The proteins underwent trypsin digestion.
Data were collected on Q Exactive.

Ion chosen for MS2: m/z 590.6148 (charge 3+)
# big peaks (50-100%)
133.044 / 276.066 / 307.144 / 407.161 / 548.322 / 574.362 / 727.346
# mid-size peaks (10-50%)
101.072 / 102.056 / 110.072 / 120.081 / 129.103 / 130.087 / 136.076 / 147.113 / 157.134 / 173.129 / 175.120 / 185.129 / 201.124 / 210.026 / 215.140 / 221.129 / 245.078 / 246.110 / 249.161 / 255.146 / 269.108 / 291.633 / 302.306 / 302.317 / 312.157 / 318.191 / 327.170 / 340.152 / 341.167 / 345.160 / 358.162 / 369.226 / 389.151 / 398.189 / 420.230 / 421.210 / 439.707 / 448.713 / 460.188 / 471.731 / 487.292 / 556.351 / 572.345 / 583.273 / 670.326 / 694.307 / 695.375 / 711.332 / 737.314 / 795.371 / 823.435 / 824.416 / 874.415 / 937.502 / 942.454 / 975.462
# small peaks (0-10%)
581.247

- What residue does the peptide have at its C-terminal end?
  Lysine, i.e. K.

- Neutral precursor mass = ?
  First m/z − 1.00728, then × 3: 1768.823 Da.

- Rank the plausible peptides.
  HRQC[Carbamidomethyl]VNTFGSYIC[Carbamidomethyl]K, probability 99%

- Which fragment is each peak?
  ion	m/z
y1	147.113
y2	307.144
y3	420.230
y5	670.326
y6	727.346
y7	874.415
y8	975.462
b4++	291.633
b5++	341.167
b6	795.371
b6++	398.189
b7++	448.713
y1-H2O	129.103
y1-NH3	130.087
b7-H2O++	439.707
int. GSYI	421.210
immonium Q	101.072
immonium H	110.072
immonium F	120.081
immonium C(cam)	133.044
immonium Y	136.076

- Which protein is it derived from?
  Nephronectin (NPNT, A0AAA9SAW4), residues 200 to 213.

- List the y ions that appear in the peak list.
  y1, y2, y3, y5, y6, y7 and y8.

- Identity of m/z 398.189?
  m/z 398.189 = b6++; the first 6 residues (HRQCVN), charge 2+.